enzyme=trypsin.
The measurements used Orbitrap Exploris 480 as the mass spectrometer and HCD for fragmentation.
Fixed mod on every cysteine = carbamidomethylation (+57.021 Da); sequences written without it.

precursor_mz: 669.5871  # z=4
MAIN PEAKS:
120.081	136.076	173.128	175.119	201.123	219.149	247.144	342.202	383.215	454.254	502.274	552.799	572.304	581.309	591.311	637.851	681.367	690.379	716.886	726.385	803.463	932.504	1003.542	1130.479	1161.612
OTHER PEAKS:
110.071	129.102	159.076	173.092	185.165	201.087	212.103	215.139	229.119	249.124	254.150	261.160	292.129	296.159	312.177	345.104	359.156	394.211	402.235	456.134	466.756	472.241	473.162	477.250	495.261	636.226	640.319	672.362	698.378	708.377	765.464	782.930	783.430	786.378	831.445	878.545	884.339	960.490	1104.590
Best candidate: FVFTYQGDGDLASIGTAEIVHAAHR (almost certain)
Precursor neutral mass: 2674.319 Da
Interpreted peaks: imm. H 110.071 | imm. F 120.081 | imm. Y 136.076 | AS internal 159.076 | TA internal 173.092 | SI-CO internal 173.128 | y1 175.119 | AE internal 201.087 | SI internal 201.123 | a2 219.149 | DL internal 229.119 | b2 247.144 | FT internal 249.124 | YQ internal 292.129 | y5++ 296.159 | y2 312.177 | EIV internal 342.202 | GDGD internal 345.104 | GTAE internal 359.156 | y3 383.215 | b3 394.211 | y7++ 402.235 | y4 454.254 | y8++ 466.756 | b4-H2O 477.250 | b4 495.261 | y9++ 502.274 | y10++ 552.799 | y11-H2O++ 572.304 | y11++ 581.309 | y5 591.311 | y12++ 637.851 | b5-H2O 640.319 | y13-H2O++ 672.362 | y13++ 681.367 | y6 690.379 | y14-NH3++ 708.377 | y14++ 716.886 | b6 786.378 | y7 803.463 | y8 932.504 | y9 1003.542 | y10 1104.590 | b10 1130.479 | y11 1161.612